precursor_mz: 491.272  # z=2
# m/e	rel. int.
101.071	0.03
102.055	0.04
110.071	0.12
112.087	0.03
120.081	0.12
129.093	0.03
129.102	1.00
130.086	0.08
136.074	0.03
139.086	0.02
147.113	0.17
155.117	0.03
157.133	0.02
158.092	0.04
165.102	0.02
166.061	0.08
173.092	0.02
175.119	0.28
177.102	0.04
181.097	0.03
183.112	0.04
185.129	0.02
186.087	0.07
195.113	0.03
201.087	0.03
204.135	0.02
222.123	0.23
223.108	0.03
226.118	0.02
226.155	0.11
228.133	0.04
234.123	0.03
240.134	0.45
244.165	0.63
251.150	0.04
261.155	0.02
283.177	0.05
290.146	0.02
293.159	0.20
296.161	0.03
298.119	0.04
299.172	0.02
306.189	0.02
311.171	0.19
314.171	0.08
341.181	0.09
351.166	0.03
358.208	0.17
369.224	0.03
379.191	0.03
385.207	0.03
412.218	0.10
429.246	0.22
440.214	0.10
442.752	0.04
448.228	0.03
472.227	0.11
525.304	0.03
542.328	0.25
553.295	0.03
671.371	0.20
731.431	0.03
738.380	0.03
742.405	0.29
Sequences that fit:
#1 (-17.03)-QKAELANPK (almost certain, 99%)
Explained intensity: 78%; Cleavages seen: 7 of 8; Organism: Homo sapiens; Observed mass: 980.529 Da
Annotation: 129.102 y1-H2O, 244.165 y2, 240.134 b2, 742.405 y7, 542.328 y5, 222.123 b2-H2O, 429.246 y4, 293.159 b3-H2O, 671.371 y6, 311.171 b3, 358.208 y3, 147.113 y1, 226.155 y2-H2O, 412.218 y4-NH3, 440.214 b4, 341.181 y3-NH3, 130.086 y1-NH3, 314.171 AEL internal, 186.087 AN internal, 283.177 a3, 102.055 Imm-E, 158.092 AN-CO internal, 738.380 b7, 223.108 b2-NH3, 525.304 y5-NH3, 553.295 b5, 201.087 AE internal, 296.161 AEL-H2O internal, 101.071 Imm-Q, 385.207 AELA internal, 157.133 LA-CO internal, 299.172 LAN internal, 185.129 LA internal, 173.092 AE-CO internal

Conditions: The sample derives from Homo sapiens. Sample details: run type: fraction series; strain: MHCC97H; material: cells; health: hepatocellular carcinoma; method: Q Exactive, data-dependent LC-MS/MS. Fragmented by HCD.